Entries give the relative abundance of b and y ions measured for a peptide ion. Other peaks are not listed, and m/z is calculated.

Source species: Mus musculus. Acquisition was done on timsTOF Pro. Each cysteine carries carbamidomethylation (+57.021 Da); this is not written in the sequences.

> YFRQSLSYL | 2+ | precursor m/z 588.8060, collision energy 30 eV
[295.165 31.2] <y2>
[311.139 6.2] <b2>
[382.197 17.7] <y3>
[467.240 13.2] <b3>
[495.281 7.3] <y4>
[582.313 4.6] <y5>
[595.299 11.7] <b4>
[682.331 22.5] <b5>
[795.415 39.5] <b6>
[866.473 9.1] <y7>
[882.447 100.0] <b7>
[1013.541 10.5] <y8>
[1045.510 17.4] <b8>

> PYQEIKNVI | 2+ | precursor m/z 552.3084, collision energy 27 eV
[473.308 13.0] <y4>
[518.225 94.2] <b4>
[586.392 100.0] <y5>
[631.309 68.1] <b5>
[715.435 76.8] <y6>
[759.404 92.8] <b6>
[843.493 59.4] <y7>
[873.446 31.9] <b7>
[972.515 56.5] <b8>
[1006.557 66.7] <y8>

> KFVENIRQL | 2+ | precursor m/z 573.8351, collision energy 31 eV
[375.239 17.5] <b3>
[416.262 17.5] <y3>
[504.282 6.9] <b4>
[529.346 8.5] <y4>
[618.325 19.8] <b5>
[643.389 39.2] <y5>
[731.409 3.2] <b6>
[772.431 99.0] <y6>
[871.500 100.0] <y7>
[887.510 9.1] <b7>
[1015.568 9.4] <b8>
[1018.568 46.2] <y8>

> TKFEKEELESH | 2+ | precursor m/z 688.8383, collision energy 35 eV
[372.151 100.0] <y3>
[377.218 52.7] <b3>
[485.235 64.6] <y4>
[506.261 63.6] <b4>
[614.278 33.6] <y5>
[634.356 87.3] <b5>
[743.321 39.1] <y6>
[763.398 44.6] <b6>
[871.416 43.6] <y7>
[892.441 8.2] <b7>
[1000.458 63.6] <y8>
[1005.525 60.9] <b8>

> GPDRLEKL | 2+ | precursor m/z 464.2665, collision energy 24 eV
[389.239 9.8] <y3>
[426.210 24.3] <b4>
[502.324 9.9] <y4>
[539.294 22.2] <b5>
[658.425 6.2] <y5>
[668.336 100.0] <b6>
[773.452 12.6] <y6>
[796.431 39.6] <b7>
[870.504 7.8] <y7>

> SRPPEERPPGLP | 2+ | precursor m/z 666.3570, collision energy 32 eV
[480.282 93.2] <y5>
[567.289 54.8] <b5>
[636.383 100.0] <y6>
[696.331 34.3] <b6>
[765.425 58.9] <y7>
[852.432 57.5] <b7>
[949.485 37.0] <b8>
[991.521 49.3] <y9>
[1088.573 46.6] <y10>